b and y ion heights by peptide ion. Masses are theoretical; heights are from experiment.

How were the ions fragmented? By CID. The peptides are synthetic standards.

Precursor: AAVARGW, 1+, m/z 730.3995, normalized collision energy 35
(242.150;23.00) b3;
(262.119;4.00) y2;
(313.187;10.00) b4;
(418.220;9.00) y3;
(469.288;100.00) b5;
(489.257;4.00) y4;
(526.310;35.01) b6;
(588.325;2.00) y5;
(659.362;9.00) y6

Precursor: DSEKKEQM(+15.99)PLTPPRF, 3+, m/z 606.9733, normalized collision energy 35
(203.066;1.70) b2;
(258.650;5.08) y4²⁺;
(322.187;3.39) y2;
(332.109;3.39) b3;
(414.242;23.73) y7²⁺;
(419.240;5.08) y3;
(423.204;3.39) b7²⁺;
(460.204;5.08) b4;
(487.760;20.34) y8²⁺;
(496.721;18.64) b8²⁺;
(516.293;91.50) y4;
(551.789;23.73) y9²⁺;
(588.299;28.81) b5;
(617.341;84.77) y5;
(652.314;15.26) b11²⁺;
(680.358;16.94) y11²⁺;
(717.341;6.78) b6;
(730.425;15.26) y6;
(744.406;32.20) y12²⁺;
(808.927;15.26) y13²⁺;
(827.477;100.00) y7;
(845.400;6.78) b7;
(974.513;5.08) y8;
(992.435;15.26) b8

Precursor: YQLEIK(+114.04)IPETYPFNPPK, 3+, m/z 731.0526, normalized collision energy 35
(244.166;1.00) y2;
(292.129;24.00) b2;
(341.218;13.00) y3;
(350.195;6.00) y6²⁺;
(405.213;8.00) b3;
(431.727;2.00) y7²⁺;
(455.261;2.00) y4;
(482.250;1.00) y8²⁺;
(501.785;2.00) b7²⁺;
(534.256;9.00) b4;
(550.311;1.00) b8²⁺;
(595.298;100.00) y10²⁺;
(602.330;4.00) y5;
(614.832;3.00) b9²⁺;
(647.340;23.00) b5;
(651.840;17.00) y11²⁺;
(665.356;7.00) b10²⁺;
(699.382;72.02) y6;
(746.888;9.00) b11²⁺;
(772.909;11.00) y12²⁺;
(829.451;15.00) y13²⁺;
(862.446;14.00) y7;
(889.478;12.00) b6;
(893.972;27.00) y14²⁺;
(925.970;3.00) b14²⁺;
(950.514;46.00) y15²⁺;
(963.493;14.00) y8;
(974.496;2.00) b15²⁺;
(1002.562;56.98) b7;
(1092.536;3.00) y9;
(1189.589;36.01) y10;
(1228.657;2.00) b9;
(1302.673;2.00) y11;
(1329.705;1.00) b10;
(1492.768;2.00) b11

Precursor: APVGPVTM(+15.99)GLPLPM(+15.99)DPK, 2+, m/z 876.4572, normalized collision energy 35
(325.187;2.44) b4;
(359.193;2.44) y3;
(521.308;9.75) b6;
(603.281;80.47) y5;
(616.307;2.44) y11²⁺;
(622.356;4.88) b7;
(714.367;19.51) y13²⁺;
(742.878;31.71) y14²⁺;
(769.391;9.75) b8;
(792.412;7.32) y15²⁺;
(813.417;100.00) y7;
(826.413;4.88) b9;
(840.939;12.19) y16²⁺;
(926.502;4.88) y8;
(939.497;46.34) b10;
(983.523;24.39) y9;
(1130.558;9.75) y10;
(1149.634;56.10) b12;
(1231.606;14.64) y11;
(1393.722;4.88) b14;
(1427.727;4.88) y13;
(1484.749;4.88) y14;
(1508.749;73.19) b15

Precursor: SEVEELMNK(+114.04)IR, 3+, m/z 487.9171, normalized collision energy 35
(175.119;2.00) y1;
(217.082;12.00) b2;
(288.203;6.00) y2;
(316.150;2.00) b3;
(322.696;3.00) y4²⁺;
(388.216;5.00) y5²⁺;
(445.193;5.00) b4;
(509.279;3.00) y7²⁺;
(530.341;2.00) y3;
(574.235;14.00) b5;
(587.774;1.00) b9²⁺;
(623.335;100.00) y9²⁺;
(644.384;6.00) y4;
(687.320;3.00) b6;
(687.856;3.00) y10²⁺;
(775.424;2.00) y5

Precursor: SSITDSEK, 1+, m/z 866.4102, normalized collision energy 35
(276.155;4.00) y2;
(288.155;2.00) b3;
(363.187;87.01) y3;
(389.203;11.00) b4;
(478.214;39.99) y4;
(504.230;13.00) b5;
(579.262;100.00) y5;
(591.262;13.00) b6;
(692.346;47.00) y6;
(720.305;23.00) b7;
(779.378;10.00) y7

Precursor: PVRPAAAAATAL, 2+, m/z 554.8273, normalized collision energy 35
(203.139;6.38) y2;
(304.187;6.38) y3;
(353.230;8.51) b3;
(367.719;8.51) b8²⁺;
(375.224;2.13) y4;
(403.238;25.54) b9²⁺;
(446.261;4.25) y5;
(453.761;74.46) b10²⁺;
(489.280;100.00) b11²⁺;
(592.357;6.38) b6;
(663.394;17.02) b7;
(734.431;10.64) b8;
(756.425;4.25) y9;
(805.468;23.40) b9;
(906.516;14.89) b10;
(977.553;4.25) b11

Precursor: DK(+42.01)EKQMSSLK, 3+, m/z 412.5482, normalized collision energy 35
(130.602;2.00) y2²⁺;
(147.113;5.00) y1;
(217.634;3.00) y4²⁺;
(260.197;3.00) y2;
(272.142;6.00) b4²⁺;
(283.154;9.00) y5²⁺;
(286.140;33.01) b2;
(336.172;14.00) b5²⁺;
(347.229;30.00) y3;
(401.692;15.00) b6²⁺;
(415.182;3.00) b3;
(434.261;75.98) y4;
(445.208;6.00) b7²⁺;
(475.752;72.02) y8²⁺;
(488.724;2.00) b8²⁺;
(543.277;32.01) b4;
(545.266;3.00) b9²⁺;
(560.805;6.00) y9²⁺;
(565.301;100.00) y5;
(671.336;27.00) b5;
(693.360;12.00) y6;
(802.376;2.00) b6;
(976.440;1.00) b8

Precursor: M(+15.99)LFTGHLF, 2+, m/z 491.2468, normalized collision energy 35
(166.086;6.00) y1;
(261.127;54.00) b2;
(279.170;24.00) y2;
(287.653;1.00) y5²⁺;
(352.165;16.00) b6²⁺;
(361.187;2.00) y6²⁺;
(408.195;56.01) b3;
(416.229;15.00) y3;
(417.729;20.00) y7²⁺;
(473.251;54.98) y4;
(509.243;15.00) b4;
(566.264;4.00) b5;
(574.298;58.01) y5;
(703.323;17.00) b6;
(721.367;100.00) y6;
(816.407;12.00) b7;
(834.451;5.00) y7

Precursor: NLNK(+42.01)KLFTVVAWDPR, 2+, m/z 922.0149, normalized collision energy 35
(272.172;29.00) y2;
(387.199;3.00) y3;
(512.283;9.00) b4;
(573.278;4.00) y4;
(640.378;4.00) b5;
(644.315;11.00) y5;
(743.383;12.00) y6;
(751.430;2.00) y12²⁺;
(753.462;10.00) b6;
(786.433;6.00) b13²⁺;
(808.451;5.00) y13²⁺;
(842.452;6.00) y7;
(864.993;5.00) y14²⁺;
(900.530;11.00) b7;
(943.500;10.00) y8;
(1001.578;3.00) b8;
(1090.568;21.00) y9;
(1100.646;8.00) b9;
(1199.715;11.00) b10;
(1203.652;20.00) y10;
(1270.752;11.00) b11;
(1331.747;13.00) y11;
(1456.831;12.00) b12;
(1501.853;2.00) y12;
(1571.858;100.00) b13;
(1615.896;1.00) y13

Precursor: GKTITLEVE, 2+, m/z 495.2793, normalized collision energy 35
(148.060;14.00) y1;
(186.124;8.00) b2;
(200.631;2.00) b4²⁺;
(247.129;42.99) y2;
(251.155;2.00) b5²⁺;
(287.171;2.00) b3;
(307.697;4.00) b6²⁺;
(372.219;4.00) b7²⁺;
(376.171;34.01) y3;
(400.255;50.98) b4;
(421.753;11.00) b8²⁺;
(466.769;28.00) y8²⁺;
(489.255;18.99) y4;
(501.303;4.00) b5;
(590.303;49.00) y5;
(614.387;64.01) b6;
(703.387;5.00) y6;
(743.430;60.01) b7;
(804.435;13.00) y7;
(842.498;100.00) b8

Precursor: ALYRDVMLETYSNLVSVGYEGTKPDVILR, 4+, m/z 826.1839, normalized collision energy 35
(376.552;1.00) y10³⁺;
(420.769;1.00) y7²⁺;
(425.218;2.00) b7²⁺;
(481.760;3.00) b8²⁺;
(500.355;6.00) y4;
(504.293;1.00) b4;
(511.947;1.00) y14³⁺;
(546.281;5.00) b9²⁺;
(564.325;3.00) y10²⁺;
(582.665;1.00) y16³⁺;
(596.805;9.00) b10²⁺;
(615.382;1.00) y5;
(619.320;3.00) b5;
(620.679;1.00) y17³⁺;
(645.856;7.00) y11²⁺;
(649.690;2.00) y18³⁺;
(674.367;41.99) y12²⁺;
(678.337;6.00) b11²⁺;
(704.044;7.00) y19³⁺;
(712.435;14.00) y6;
(718.388;9.00) b6;
(721.853;8.00) b12²⁺;
(723.901;26.00) y13²⁺;
(737.727;8.00) y20³⁺;
(767.417;83.98) y14²⁺;
(778.874;13.00) b13²⁺;
(780.741;5.00) y21³⁺;
(816.951;100.00) y15²⁺;
(818.436;3.00) y22³⁺;
(835.416;11.00) b14²⁺;
(840.530;1.00) y7;
(849.429;14.00) b7;
(862.116;5.00) y23³⁺;
(864.100;3.00) b23³⁺;
(873.493;23.00) y16²⁺;
(884.951;11.00) b15²⁺;
(896.451;2.00) b24³⁺;
(928.467;9.00) b16²⁺;
(930.515;33.01) y17²⁺;
(933.481;2.00) y25³⁺;
(934.793;5.00) b25³⁺;
(941.578;1.00) y8;
(962.513;14.00) b8;
(967.816;6.00) b26³⁺;
(974.031;64.01) y18²⁺;
(978.001;5.00) b17²⁺;
(985.515;2.00) y26³⁺;
(998.599;6.00) y9;
(1005.511;3.00) b27³⁺;
(1006.512;2.00) b18²⁺;
(1039.869;3.00) y27³⁺;
(1043.206;3.00) b28³⁺;
(1055.563;22.00) y19²⁺;
(1088.043;2.00) b19²⁺;
(1091.555;10.00) b9;
(1106.086;20.00) y20²⁺;
(1127.642;1.00) y10;
(1152.564;3.00) b20²⁺;
(1170.608;6.00) y21²⁺;
(1192.603;7.00) b10;
(1231.599;1.00) b22²⁺;
(1295.646;2.00) b23²⁺;
(1355.666;1.00) b11

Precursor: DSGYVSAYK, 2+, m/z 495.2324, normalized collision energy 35
(147.113;2.00) y1;
(203.066;21.00) b2;
(260.088;6.00) b3;
(284.160;2.00) y5²⁺;
(310.176;10.00) y2;
(365.692;9.00) y6²⁺;
(381.213;13.00) y3;
(394.203;6.00) y7²⁺;
(423.151;37.01) b4;
(437.719;18.01) y8²⁺;
(468.245;68.02) y4;
(522.219;23.00) b5;
(567.314;100.00) y5;
(609.251;6.00) b6;
(680.289;5.00) b7;
(730.377;25.00) y6;
(787.398;87.01) y7;
(843.352;10.00) b8

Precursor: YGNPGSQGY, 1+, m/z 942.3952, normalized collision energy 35
(335.135;1.00) b3;
(489.209;2.00) b5;
(576.241;5.00) b6;
(608.267;100.00) y6;
(704.300;25.00) b7;
(722.310;11.00) y7;
(761.321;10.00) b8